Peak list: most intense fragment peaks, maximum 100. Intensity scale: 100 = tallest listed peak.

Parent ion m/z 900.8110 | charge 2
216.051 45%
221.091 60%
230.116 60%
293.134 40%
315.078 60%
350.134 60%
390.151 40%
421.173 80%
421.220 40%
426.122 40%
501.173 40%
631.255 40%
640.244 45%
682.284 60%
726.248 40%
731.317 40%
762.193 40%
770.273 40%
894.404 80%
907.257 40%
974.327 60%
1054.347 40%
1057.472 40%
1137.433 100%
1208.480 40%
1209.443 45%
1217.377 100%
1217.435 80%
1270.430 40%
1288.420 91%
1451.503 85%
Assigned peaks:
1217.377,y7+
1288.420,y8+
1451.503,y9+
726.248,y9++
221.091,b2+
350.134,b3+
501.173,y3-H2O+
1270.430,y8-H2O+
421.173,internal GEYA
Ranking: {"YGEYAYY(+79.97)EYEY(+79.97)K": 0.20, "YGEYAYYEY(+79.97)EY(+79.97)K": 0.20, "YGEYAY(+79.97)YEYEY(+79.97)K": 0.20, "YGEYAY(+79.97)Y(+79.97)EYEYK": 0.10}
The doubt is over which residue is modified.

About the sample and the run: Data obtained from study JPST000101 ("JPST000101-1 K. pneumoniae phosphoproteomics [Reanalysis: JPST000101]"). The sample under study is from Klebsiella pneumoniae. Experimental condition: extract: phosphopeptide enrichment. The enzyme used for digestion was trypsin. The mass spectrometer used for acquisition was TripleTOF 5600.